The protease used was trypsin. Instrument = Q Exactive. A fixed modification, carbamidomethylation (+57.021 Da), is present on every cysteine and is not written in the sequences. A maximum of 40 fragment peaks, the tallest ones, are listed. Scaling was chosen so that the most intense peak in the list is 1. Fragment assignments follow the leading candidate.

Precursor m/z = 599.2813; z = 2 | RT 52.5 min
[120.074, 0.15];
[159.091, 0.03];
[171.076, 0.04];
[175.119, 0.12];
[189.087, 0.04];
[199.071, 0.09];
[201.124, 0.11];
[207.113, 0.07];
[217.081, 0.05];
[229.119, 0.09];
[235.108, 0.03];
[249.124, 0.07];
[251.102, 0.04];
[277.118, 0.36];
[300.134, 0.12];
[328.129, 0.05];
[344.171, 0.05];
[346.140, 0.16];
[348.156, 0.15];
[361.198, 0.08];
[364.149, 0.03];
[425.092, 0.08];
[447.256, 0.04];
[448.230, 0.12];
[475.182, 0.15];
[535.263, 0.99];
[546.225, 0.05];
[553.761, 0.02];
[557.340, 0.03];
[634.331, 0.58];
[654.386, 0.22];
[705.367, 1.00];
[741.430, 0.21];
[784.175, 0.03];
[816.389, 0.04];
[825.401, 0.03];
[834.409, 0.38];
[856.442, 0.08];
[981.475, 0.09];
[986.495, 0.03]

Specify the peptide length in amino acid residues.
It contains 10 residues.

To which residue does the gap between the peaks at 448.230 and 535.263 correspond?
The distance between the peaks is 87.033, which fits the residue mass of serine (S), 87.032.

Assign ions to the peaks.
175.119: y1 +R
361.198: y2 +W
448.230: y3 +S
535.263: y4 +S
634.331: y5 +V
705.367: y6 +A
834.409: y7 +E
981.475: y8 +F
217.081: b2 +ES
364.149: b3 +F
344.171: y2-NH3
816.389: y7-H2O
199.071: b2-H2O
346.140: b3-H2O
475.182: b4-H2O
546.225: b5-H2O
189.087: a2
207.113: int(SF-CO)
235.108: int(SF)
249.124: int(FE-CO)
277.118: int(FE)
348.156: int(FEA)
159.091: imm W

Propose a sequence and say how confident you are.
ESFEAVSSWR
Confidence: confident